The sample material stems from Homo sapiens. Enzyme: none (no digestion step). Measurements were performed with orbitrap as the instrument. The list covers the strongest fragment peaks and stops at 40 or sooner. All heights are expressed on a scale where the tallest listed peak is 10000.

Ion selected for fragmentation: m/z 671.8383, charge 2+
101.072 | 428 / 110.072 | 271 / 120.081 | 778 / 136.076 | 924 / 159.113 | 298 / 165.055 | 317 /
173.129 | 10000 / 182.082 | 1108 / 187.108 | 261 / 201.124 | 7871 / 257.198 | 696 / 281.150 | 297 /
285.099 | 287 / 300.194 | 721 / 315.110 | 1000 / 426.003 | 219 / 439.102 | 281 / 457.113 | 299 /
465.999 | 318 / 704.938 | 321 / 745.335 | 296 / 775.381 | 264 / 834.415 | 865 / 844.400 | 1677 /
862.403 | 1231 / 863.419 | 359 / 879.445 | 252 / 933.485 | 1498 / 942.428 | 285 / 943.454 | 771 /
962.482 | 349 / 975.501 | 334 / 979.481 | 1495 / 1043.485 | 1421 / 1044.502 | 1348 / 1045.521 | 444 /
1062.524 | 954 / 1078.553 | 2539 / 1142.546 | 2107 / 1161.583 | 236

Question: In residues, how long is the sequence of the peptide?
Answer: Residue count: 12.

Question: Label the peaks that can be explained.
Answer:
y1: 182.082
y2: 281.150
y8: 942.428
y9: 1043.485
y10: 1142.546
b2: 201.124
b3: 300.194
b9: 975.501
b10: 1062.524
b11: 1161.583
y9-CH4SO: 979.481
y10-CH4SO: 1078.553
b10-H2O: 1044.502
a2: 173.129
internal SV-CO: 159.113
internal SV: 187.108
imm(Y): 136.076

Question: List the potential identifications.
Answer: TVVTVRDGM(ox)SVY
Probability: 0.99